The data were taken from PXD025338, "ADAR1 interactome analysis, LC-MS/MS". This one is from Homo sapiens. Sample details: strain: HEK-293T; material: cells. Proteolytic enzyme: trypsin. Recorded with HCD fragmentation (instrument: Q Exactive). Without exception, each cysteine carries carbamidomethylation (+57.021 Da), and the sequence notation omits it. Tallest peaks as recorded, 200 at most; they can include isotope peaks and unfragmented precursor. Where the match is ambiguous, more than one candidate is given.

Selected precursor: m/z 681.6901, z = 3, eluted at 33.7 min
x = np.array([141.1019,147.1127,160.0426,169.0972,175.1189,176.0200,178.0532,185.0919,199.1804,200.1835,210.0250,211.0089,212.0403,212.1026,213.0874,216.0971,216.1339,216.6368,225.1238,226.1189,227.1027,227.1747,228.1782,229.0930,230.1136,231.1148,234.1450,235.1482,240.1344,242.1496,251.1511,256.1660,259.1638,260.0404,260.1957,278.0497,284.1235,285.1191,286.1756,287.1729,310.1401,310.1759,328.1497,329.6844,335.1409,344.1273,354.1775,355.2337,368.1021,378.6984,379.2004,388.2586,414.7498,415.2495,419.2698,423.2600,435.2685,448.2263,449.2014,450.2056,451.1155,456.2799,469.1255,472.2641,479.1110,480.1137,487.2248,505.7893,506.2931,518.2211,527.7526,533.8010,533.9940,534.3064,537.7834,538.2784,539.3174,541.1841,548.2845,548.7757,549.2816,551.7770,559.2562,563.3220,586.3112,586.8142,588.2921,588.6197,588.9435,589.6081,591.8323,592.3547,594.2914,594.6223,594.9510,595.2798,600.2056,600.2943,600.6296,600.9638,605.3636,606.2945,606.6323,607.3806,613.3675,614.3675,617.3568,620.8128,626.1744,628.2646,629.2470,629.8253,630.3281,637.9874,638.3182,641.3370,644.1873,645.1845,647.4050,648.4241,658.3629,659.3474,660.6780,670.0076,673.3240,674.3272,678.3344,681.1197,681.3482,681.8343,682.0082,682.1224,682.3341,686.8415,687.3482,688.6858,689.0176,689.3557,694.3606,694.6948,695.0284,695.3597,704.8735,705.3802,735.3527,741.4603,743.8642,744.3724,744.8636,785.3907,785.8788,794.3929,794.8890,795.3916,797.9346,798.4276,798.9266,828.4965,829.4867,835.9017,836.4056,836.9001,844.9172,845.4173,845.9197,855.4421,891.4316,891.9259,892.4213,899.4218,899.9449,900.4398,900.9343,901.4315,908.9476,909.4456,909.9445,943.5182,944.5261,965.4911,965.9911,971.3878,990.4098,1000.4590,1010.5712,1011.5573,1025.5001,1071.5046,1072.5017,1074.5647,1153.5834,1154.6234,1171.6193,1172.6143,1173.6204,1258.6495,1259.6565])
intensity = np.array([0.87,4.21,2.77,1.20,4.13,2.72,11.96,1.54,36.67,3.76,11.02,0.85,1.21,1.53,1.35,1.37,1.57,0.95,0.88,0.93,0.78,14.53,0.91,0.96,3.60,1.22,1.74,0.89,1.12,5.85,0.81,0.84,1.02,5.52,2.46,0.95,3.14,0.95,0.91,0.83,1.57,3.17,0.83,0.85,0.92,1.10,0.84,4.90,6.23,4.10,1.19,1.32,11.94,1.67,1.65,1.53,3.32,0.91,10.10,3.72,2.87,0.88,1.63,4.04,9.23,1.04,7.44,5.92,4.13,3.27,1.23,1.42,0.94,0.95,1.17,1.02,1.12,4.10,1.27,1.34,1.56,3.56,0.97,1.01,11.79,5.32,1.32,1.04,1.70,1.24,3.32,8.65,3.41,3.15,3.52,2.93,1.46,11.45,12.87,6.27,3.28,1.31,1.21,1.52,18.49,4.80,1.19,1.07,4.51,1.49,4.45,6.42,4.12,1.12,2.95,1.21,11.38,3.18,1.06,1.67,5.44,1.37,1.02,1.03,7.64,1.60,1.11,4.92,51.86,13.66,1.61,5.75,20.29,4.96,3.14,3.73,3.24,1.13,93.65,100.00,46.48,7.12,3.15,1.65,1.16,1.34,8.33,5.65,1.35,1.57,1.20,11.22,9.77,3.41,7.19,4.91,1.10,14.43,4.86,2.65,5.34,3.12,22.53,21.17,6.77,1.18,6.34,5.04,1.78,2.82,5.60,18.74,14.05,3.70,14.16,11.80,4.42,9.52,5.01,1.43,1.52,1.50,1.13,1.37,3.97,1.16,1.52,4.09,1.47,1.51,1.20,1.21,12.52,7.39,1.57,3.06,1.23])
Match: LLQTTNNSPMN(deam)SKPQQIK - high, 99%
Mods: deamidation on N11
Error: +0.9 ppm
Cleavages seen: 16 of 17
Species: Homo sapiens
Precursor neutral mass: 2042.048 Da
Residues the ladder does not order: P14-Q15
Peak annotations:
y1 +K	147.1127
y2 +I	260.1957
y3 +Q	388.2586
y5 +PQ	613.3675
y6 +K	741.4603
y7 +S	828.4965
y7 2+	414.7498
y8 +N(deam)	943.5182
y8 2+	472.2641
y9 +M	1074.5647
y9 2+	537.7834
y10 +P	1171.6193
y10 2+	586.3112
y11 +S	1258.6495
y11 2+	629.8253
y12 2+ +N	686.8415
y13 2+ +N	743.8642
y14 2+ +T	794.3929
y15 2+ +T	844.9172
y16 2+ +Q	908.9476
y17 2+ +L	965.4911
b2 +LL	227.1747
b3 +Q	355.2337
b4 +T	456.2799
y11-H2O 2+	620.8128
y12-NH3 2+	678.3344
y13-NH3 2+	735.3527
y14-H2O 2+	785.3907
y14-NH3 2+	785.8788
y15-H2O 2+	835.9017
y15-NH3 2+	836.4056
y16-H2O 2+	899.9449
y16-NH3 2+	900.4398
b5-H2O	539.3174
a2	199.1804
int SP	185.0919
int QT-H2O	212.1026
int TN	216.0971
int SK	216.1339
int PQ	226.1189
int NN	229.0930
int QT	230.1136
int LQ	242.1496
int PMN(deam)	344.1273
int PQQ	354.1775
int PMN(deam)SK	559.2562
a2 isotope	200.1835
b2 isotope	228.1782
int QT isotope	231.1148
y7 2+ isotope	415.2495
y10 2+ isotope	586.8142
y5 isotope	614.3675
y11 2+ isotope	630.3281
y12 2+ isotope	687.3482
y13 2+ isotope	744.3724
y14 2+ isotope	794.8890
y14 2+ 2nd isotope	795.3916
y15-NH3 2+ isotope	836.9001
y15 2+ isotope	845.4173
y15 2+ 2nd isotope	845.9197
y16-NH3 2+ isotope	900.9343
y16-NH3 2+ 2nd isotope	901.4315
y16 2+ isotope	909.4456
y16 2+ 2nd isotope	909.9445
y8 isotope	944.5261
y17 2+ isotope	965.9911
y10 isotope	1172.6143
y10 2nd isotope	1173.6204
y11 isotope	1259.6565